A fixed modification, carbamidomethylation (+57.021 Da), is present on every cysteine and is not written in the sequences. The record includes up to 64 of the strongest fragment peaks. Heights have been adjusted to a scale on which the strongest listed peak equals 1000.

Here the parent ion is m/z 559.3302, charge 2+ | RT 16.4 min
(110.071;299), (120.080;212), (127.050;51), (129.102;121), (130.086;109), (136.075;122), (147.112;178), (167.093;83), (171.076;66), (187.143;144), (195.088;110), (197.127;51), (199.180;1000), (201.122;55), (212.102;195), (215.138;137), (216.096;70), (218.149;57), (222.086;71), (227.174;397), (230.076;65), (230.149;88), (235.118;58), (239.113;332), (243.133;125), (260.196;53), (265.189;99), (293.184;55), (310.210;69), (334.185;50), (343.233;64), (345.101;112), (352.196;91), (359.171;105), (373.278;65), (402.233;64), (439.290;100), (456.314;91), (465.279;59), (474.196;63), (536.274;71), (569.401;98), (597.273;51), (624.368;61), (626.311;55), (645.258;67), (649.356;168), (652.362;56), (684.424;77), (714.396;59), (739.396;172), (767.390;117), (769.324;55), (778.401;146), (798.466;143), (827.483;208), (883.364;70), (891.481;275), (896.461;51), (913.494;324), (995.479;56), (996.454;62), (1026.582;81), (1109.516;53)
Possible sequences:
#1 LLLEIEM[Oxidation]IK (prob. 99%)
Modified residues: oxidation on M7
Calculated monoisotopic mass: 1116.6464 Da
Share of listed intensity explained: 36%
Backbone bonds with an ion: 6 of 8
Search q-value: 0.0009
Protein: Probable UDP-glucose:glycoprotein glucosyltransferase A (ggtA, Q8T191)
Protein positions: 985-993
Taxon: Dictyostelium discoideum
Measured neutral mass: 1116.646 Da
Order not shown by the fragments: E6-M7
Ion assignments:
129.10: y1-H2O+
130.09: y1-NH3+
147.11: y1+
199.18: a2+
227.17: b2+
260.20: y2+
343.23: y3-CH4SO+
536.27: y4+
649.36: y5+
714.40: y6-CH4SO+
778.40: y6+
827.48: y7-CH4SO+
891.48: y7+

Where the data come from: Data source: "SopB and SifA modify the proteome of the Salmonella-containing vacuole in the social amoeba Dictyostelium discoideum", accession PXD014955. The study covers Dictyostelium discoideum and Salmonella enterica subsp. enterica serovar Typhimurium str. 14028S. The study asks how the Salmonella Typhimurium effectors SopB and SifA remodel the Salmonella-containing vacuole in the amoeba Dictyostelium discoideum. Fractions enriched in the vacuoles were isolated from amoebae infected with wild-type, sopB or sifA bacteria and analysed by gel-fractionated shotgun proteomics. Sample conditions: fraction: gel slice 2. Proteins were digested with trypsin. The instrument in this experiment was Q Exactive; ions were fragmented by HCD.